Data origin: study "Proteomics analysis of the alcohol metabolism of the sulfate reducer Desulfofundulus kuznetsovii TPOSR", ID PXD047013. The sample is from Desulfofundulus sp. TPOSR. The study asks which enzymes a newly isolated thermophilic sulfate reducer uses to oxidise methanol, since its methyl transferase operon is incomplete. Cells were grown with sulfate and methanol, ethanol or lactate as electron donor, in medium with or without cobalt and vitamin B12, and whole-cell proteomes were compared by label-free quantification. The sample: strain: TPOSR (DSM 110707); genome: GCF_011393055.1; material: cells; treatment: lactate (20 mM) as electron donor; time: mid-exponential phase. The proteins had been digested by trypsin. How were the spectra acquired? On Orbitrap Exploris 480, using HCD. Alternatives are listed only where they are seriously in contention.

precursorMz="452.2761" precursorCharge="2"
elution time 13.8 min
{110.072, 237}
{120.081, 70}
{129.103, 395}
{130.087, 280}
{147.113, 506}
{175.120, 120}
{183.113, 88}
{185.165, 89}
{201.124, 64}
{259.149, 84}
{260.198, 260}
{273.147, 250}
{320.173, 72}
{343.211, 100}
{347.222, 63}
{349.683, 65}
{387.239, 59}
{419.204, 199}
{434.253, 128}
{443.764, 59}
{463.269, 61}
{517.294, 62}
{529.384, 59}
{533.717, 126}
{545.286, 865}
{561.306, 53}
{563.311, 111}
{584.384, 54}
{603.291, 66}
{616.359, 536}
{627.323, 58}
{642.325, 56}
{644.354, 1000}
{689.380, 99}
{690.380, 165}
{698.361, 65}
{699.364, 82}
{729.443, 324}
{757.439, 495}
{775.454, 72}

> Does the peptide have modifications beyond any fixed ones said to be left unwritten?
No modifications to list.

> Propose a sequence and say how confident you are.
RYPQVLK
Confidence: 90%

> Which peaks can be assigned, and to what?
{"y1-H2O": 129.103, "y1-NH3": 130.087, "y1": 147.113, "y2": 260.198, "b4²⁺": 273.147, "b2": 320.173, "precursor-NH3²⁺": 443.764, "a4": 517.294, "b4": 545.286, "y5": 584.384, "a5": 616.359, "b5-NH3": 627.323, "b5": 644.354, "a6": 729.443, "b6": 757.439}

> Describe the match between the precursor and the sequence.
A theoretical m/z of 452.2742 puts the error at +4.3 ppm.

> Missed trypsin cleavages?
Missed cleavage count: 1; located after R1.